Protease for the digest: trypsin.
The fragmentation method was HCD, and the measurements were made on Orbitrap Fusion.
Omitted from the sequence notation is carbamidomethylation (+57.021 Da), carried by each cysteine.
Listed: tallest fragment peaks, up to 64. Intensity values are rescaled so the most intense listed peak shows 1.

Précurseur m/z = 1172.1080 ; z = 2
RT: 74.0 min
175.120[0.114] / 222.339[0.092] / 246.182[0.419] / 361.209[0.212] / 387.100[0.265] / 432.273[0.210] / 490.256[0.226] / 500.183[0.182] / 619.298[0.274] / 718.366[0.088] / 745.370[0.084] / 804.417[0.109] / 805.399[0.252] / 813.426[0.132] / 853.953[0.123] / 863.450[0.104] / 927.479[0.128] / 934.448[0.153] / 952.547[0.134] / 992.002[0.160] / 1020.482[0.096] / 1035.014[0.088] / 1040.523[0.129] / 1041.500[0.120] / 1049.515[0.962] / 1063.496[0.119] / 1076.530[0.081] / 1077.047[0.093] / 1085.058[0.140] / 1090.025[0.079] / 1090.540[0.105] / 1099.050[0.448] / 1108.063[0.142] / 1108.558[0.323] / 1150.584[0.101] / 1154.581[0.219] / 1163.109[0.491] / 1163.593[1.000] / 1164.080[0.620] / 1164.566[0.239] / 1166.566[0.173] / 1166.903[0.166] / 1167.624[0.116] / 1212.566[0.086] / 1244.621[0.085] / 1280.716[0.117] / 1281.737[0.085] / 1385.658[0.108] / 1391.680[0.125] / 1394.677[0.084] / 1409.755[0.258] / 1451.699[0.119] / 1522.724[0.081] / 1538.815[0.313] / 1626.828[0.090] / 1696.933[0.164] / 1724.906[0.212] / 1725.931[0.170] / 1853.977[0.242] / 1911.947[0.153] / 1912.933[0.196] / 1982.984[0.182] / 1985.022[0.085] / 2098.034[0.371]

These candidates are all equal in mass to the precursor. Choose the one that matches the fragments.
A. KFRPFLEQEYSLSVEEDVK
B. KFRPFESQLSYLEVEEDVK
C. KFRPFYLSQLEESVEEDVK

Choice C, KFRPFYLSQLEESVEEDVK. Matches among the b and y ions: 19 for A, 18 for B and 26 for C.

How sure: confident, 99%
Assigned peaks:
246.182  y_2
361.209  y_3
432.273  b_3
490.256  y_4
619.298  y_5
718.366  y_6
804.417  b_13-H2O++
805.399  y_7
813.426  b_13++
853.953  b_14-H2O++
927.479  b_15++
934.448  y_8
952.547  b_7
992.002  b_16++
1040.523  b_17-H2O++
1049.515  b_17++
1063.496  y_9
1090.025  b_18-H2O++
1090.540  b_18-NH3++
1099.050  b_18++
1108.063  y_18++
1108.558  y_18++ iso1
1163.109  p-H2O++
1163.593  p-NH3++
1167.624  b_9
1280.716  b_10
1391.680  y_12
1409.755  b_11
1538.815  b_12
1724.906  b_14
1853.977  b_15
1911.947  y_16
1982.984  b_16
2098.034  b_17